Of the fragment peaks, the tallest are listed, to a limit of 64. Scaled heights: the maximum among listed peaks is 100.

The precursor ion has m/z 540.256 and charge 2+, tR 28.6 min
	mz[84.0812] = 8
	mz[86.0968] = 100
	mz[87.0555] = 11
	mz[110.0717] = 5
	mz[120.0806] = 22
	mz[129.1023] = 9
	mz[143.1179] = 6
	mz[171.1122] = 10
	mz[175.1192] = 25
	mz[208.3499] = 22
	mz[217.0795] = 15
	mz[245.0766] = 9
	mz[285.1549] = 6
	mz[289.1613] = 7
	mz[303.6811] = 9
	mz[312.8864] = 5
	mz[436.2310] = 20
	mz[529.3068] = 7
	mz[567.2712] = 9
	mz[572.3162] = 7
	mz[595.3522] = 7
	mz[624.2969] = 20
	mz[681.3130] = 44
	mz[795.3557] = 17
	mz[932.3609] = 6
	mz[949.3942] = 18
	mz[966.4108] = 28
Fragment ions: 175.1192 [y1 +R], 289.1613 [y2 +N], 436.2310 [y3 +F], 567.2712 [y4 +M], 624.2969 [y5 +G], 681.3130 [y6 +G], 795.3557 [y7 +N], 966.4108 [y9 +GN], 171.1122 [b2 +LG], 285.1549 [b3 +N], 949.3942 [y9-NH3], 143.1179 [a2], 86.0968 [imm L/I], 87.0555 [imm N], 120.0806 [imm F]
Best candidate: LGNNGGMFNR
Reliability: 99%
Other candidates: none close
Modified residues: none | Intensity explained: 76%

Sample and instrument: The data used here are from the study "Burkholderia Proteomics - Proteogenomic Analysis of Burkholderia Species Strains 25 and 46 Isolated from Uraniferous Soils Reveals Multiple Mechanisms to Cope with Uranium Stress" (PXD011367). Taxon: Burkholderia sp. H5.7(2011). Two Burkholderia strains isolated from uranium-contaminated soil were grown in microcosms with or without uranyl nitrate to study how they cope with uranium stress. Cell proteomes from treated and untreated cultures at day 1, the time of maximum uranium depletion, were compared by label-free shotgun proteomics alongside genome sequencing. Digestion protease: trypsin. These spectra were measured on Q Exactive.